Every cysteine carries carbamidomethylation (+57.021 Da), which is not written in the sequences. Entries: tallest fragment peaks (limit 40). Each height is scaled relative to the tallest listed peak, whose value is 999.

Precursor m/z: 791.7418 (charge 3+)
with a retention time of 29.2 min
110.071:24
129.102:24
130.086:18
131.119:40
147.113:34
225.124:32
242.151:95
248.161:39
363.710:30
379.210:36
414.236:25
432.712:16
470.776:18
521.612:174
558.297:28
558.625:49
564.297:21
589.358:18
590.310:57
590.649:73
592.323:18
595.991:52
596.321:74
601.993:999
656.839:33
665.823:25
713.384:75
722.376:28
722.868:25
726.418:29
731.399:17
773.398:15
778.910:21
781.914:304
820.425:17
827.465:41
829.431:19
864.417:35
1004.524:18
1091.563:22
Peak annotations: y1 +K = 147.11, y2 +T = 248.16, y5 +DII = 589.36, y6 +H = 726.42, y6^2 = 363.71, y7 +T = 827.47, y7^2 = 414.24, y8^2 +L = 470.78, y10^2 +NE = 592.32, y11^2 +E = 656.84, y12^2 +L = 713.38, y13^2 +H = 781.91, y1-H2O = 129.10, y1-NH3 = 130.09, y13-NH3^2 = 773.40, int(LQH) = 379.21, immonium H = 110.07
Hits:
1) [Carbamyl]-PDEGKLQHLENELTHDIITK | 99%
Mods: carbamylation on the N-terminus
Molecular formula: C102H165N29O36
Monoisotopic mass: 2372.1972 Da
Mass error: +2.7 ppm
Matched intensity: 29%
Cleavages seen: 10 of 19
Protein match: Alpha-1-antitrypsin (SERPINA1, P01009)
Protein's organism: Homo sapiens

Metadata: The sample derives from Homo sapiens. Sample conditions: material: saliva; clinical group: healthy. Fragment ions were generated by HCD.